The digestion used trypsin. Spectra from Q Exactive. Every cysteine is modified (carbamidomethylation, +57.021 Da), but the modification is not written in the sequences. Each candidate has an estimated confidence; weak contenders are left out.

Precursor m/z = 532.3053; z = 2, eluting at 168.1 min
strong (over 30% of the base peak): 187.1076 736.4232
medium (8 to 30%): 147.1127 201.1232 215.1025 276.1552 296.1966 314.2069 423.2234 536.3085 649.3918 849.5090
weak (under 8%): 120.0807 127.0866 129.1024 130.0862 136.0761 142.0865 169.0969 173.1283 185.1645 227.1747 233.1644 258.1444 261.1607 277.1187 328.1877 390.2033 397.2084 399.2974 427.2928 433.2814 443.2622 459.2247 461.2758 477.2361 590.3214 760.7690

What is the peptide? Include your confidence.
1) DVISLIFEK (very high)

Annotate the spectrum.
147.1127 (y1 +K) | 276.1552 (y2 +E) | 423.2234 (y3 +F) | 536.3085 (y4 +I) | 649.3918 (y5 +L) | 736.4232 (y6 +S) | 849.5090 (y7 +I) | 215.1025 (b2 +DV) | 328.1877 (b3 +I) | 129.1024 (y1-H2O) | 130.0862 (y1-NH3) | 258.1444 (y2-H2O) | 397.2084 (b4-H2O) | 187.1076 (a2) | 173.1283 (internal IS-CO) | 201.1232 (internal IS) | 227.1747 (internal LI) | 233.1644 (internal IF-CO) | 261.1607 (internal IF) | 277.1187 (internal FE) | 296.1966 (internal ISL-H2O) | 314.2069 (internal ISL) | 390.2033 (internal IFE) | 427.2928 (internal ISLI) | 461.2758 (internal SLIF) | 120.0807 (imm F)

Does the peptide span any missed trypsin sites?
No missed cleavages.